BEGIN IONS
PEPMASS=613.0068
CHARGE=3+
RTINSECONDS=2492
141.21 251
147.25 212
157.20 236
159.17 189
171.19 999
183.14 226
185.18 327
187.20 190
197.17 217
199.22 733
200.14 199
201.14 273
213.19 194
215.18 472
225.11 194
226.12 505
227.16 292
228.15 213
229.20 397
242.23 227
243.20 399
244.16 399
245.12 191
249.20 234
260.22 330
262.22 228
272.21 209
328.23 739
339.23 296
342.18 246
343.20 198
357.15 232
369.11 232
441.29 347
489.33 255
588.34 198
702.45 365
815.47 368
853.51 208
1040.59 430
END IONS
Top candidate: VVEIIDQPQLNVNDLK
Reliability: confident
Also possible: none in contention
Calculated monoisotopic mass: 1835.9993 Da
Precursor mass error: -0.4 ppm
Cleavages seen: 10 of 15
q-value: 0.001
Species: Apis mellifera
Observed mass: 1835.999 Da
Order not shown by the fragments: I5-Q7, P8-Q9, N13-D14
Fragment ions: 147.25: y1, 260.22: y2, 489.33: y4, 588.34: y5, 702.45: y6, 815.47: y7, 1040.59: y9, 199.22: b2, 328.23: b3, 441.29: b4, 242.23: y2-H2O, 243.20: y2-NH3, 357.15: y3-H2O, 171.19: a2

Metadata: Sample origin: Apis mellifera. Recorded for this sample: material: hemocytes; extract: cell-surface tryptic shaving peptides. Protease: trypsin. Instrument: Orbitrap Exploris 240 (fragmentation by HCD). Fragment masses are of low resolution, good to about 0.5 m/z.